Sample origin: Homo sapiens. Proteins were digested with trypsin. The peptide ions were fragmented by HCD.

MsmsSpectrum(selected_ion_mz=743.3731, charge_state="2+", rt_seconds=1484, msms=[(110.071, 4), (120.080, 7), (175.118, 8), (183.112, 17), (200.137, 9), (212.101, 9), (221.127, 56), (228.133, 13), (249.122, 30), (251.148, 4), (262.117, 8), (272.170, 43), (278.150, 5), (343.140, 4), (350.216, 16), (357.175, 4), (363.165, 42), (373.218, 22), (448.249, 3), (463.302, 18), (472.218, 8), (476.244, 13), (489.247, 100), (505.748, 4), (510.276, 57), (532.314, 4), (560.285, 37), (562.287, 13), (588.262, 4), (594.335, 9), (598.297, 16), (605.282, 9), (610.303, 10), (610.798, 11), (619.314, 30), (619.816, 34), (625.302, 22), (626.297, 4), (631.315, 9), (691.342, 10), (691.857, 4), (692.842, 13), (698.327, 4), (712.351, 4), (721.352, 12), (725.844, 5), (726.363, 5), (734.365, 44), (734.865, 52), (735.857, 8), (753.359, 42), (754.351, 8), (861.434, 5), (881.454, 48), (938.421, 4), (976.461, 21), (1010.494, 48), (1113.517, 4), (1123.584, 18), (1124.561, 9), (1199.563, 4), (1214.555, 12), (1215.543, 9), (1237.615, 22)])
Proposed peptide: TFNLEKQN[Deamidated]HTPR
Estimated probability: 0.99
Also possible: none in contention
Modifications: deamidation on N8; Calculated monoisotopic mass: 1484.7372 Da; Error: -3.7 ppm; Intensity explained: 70%; Cleavages seen: 11 of 11; Source protein: Non-POU domain-containing octamer-binding protein (NONO, Q15233); Species: Homo sapiens; Precursor neutral mass: 1484.732 Da; Stretches of unproven order: none
Peak identities: 110.071 [H immonium] | 120.080 [F immonium] | 175.118 [y1] | 200.137 [internal-NL-CO] | 221.127 [a2] | 228.133 [internal-NL] | 249.122 [b2] | 262.117 [internal-FN] | 272.170 [y2] | 357.175 [internal-NLE] | 363.165 [b3] | 373.218 [y3] | 448.249 [a4] | 476.244 [b4] | 505.748 [y8++] | 510.276 [y4] | 562.287 [y9++] | 588.262 [b5-NH3] | 605.282 [b5] | 610.303 [y10-H2O++] | 610.798 [y10-NH3++] | 619.314 [y10++] | 619.816 [y10++ 13C] | 625.302 [y5] | 692.842 [y11++] | 734.365 [prec-H2O++] | 734.865 [prec-NH3++] | 753.359 [y6] | 861.434 [b7] | 881.454 [y7] | 976.461 [b8] | 1010.494 [y8] | 1113.517 [b9] | 1123.584 [y9] | 1214.555 [b10] | 1237.615 [y10]